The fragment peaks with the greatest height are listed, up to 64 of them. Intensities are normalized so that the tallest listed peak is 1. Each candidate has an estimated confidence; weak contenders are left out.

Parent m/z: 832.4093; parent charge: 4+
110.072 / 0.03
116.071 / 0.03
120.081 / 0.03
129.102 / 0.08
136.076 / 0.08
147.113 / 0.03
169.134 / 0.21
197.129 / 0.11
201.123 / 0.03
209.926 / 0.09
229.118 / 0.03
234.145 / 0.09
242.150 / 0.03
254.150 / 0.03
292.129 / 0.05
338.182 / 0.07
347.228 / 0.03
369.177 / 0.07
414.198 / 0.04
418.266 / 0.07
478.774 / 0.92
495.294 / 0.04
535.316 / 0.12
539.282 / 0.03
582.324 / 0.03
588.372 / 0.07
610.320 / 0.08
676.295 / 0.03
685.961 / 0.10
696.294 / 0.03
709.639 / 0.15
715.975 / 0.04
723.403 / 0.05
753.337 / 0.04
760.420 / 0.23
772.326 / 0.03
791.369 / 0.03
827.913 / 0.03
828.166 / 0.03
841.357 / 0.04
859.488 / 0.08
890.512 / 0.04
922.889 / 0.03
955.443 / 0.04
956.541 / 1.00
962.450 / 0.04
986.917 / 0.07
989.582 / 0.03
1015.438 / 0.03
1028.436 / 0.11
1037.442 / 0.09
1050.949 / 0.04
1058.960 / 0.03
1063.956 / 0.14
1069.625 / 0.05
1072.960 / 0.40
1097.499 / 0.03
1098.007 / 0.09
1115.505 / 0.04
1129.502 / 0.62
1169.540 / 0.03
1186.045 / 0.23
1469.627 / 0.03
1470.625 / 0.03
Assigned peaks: 147.11 -> y1 | 234.15 -> y2 | 347.23 -> y3 | 418.27 -> y4 | 588.37 -> y6 | 760.42 -> y8 | 859.49 -> y9 | 956.54 -> y10 | 478.77 -> y10^2+ | 1069.63 -> y11 | 535.32 -> y11^2+ | 229.12 -> b2 | 772.33 -> b6 | 1469.63 -> b11 | 841.36 -> b13^2+ | 922.89 -> b14^2+ | 986.92 -> b15^2+ | 1037.44 -> b16^2+ | 1072.96 -> b17^2+ | 1129.50 -> b18^2+ | 753.34 -> b18^3+ | 1186.05 -> b19^2+ | 129.10 -> y1-H2O | 1028.44 -> b16-H2O^2+ | 1063.96 -> b17-H2O^2+ | 201.12 -> a2 | 827.91 -> p-H2O^4+ | 169.13 -> int(PV-CO) | 197.13 -> int(PV) | 242.15 -> int(GLA) | 254.15 -> int(PVG) | 292.13 -> int(YQ) | 369.18 -> int(PVGD) | 539.28 -> int(PVGDGL) | 676.30 -> int(PDYQTA) | 110.07 -> immonium H | 136.08 -> immonium Y | 828.17 -> p-H2O^4+ 13C | 1470.63 -> b11 13C
Top hit: IDEYNHWLM(ox)NHPDYQTAIIPVGDGLAISK, firm
Modifications: oxidation on M9
Theoretical neutral mass: 3325.6078 Da
Precursor mass error: +0.1 ppm
Intensity explained: 82%
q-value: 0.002
Protein: tRNA 5-hydroxyuridine methyltransferase (trmR, O32036)
Protein's organism: Bacillus subtilis

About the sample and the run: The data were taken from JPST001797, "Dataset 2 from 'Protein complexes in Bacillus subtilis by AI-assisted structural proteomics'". The sample is from Bacillus subtilis subsp. subtilis str. 168. In-cell DSSO crosslinking, lysis, insoluble debris fraction, tryptic digestion, SCX enrichment/fractionation then peptide SEC; LC-MS/MS on Q Exactive HF with Ultimate 3000 UHPLC. The enzyme used for digestion was trypsin. Note that the instrument was Q Exactive HF.